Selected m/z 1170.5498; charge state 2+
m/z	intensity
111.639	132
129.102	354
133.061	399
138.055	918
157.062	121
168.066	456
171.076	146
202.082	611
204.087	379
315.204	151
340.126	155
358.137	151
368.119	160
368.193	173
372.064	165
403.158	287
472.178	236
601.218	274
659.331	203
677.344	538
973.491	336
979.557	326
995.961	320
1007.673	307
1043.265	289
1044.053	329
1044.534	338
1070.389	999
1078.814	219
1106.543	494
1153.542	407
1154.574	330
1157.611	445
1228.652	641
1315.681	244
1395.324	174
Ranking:
* KSVSTSSPAGAAIASTSGASNNSSSN, fairly high
Formula: C91H154N30O42; Calculated monoisotopic mass: 2339.0837 Da; Precursor error: +0.6 ppm; Matched intensity: 36%; Bonds covered: 8 of 25; Stretches of unproven order: K1-V3, S4-S7, P8-A11, T16-S25
Peaks accounted for:
m/z 133.061: y1
m/z 202.082: y2-H2O
m/z 315.204: b3
m/z 368.193: internal PAGAA
m/z 403.158: internal SNNS
m/z 659.331: b7-H2O
m/z 677.344: b7
m/z 973.491: b11
m/z 1044.534: b12
m/z 1157.611: b13
m/z 1228.652: b14
m/z 1315.681: b15

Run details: The biological material was derived from Homo sapiens. The study maps chromatin-bound STAG1 (SA1) interaction partners in HCT116 cells with and without acute auxin-induced RAD21 (cohesin) degradation. SA1 immunoprecipitations from untreated, auxin-treated, control siRNA and SA1 siRNA cells, plus IgG mock pulldowns, were compared by label-free quantification in three biological replicates. The peptides come from proteins digested with trypsin. Instrument | Q Exactive. Fragment m/z values are singly charged equivalents where a charge could be assigned, and as recorded otherwise.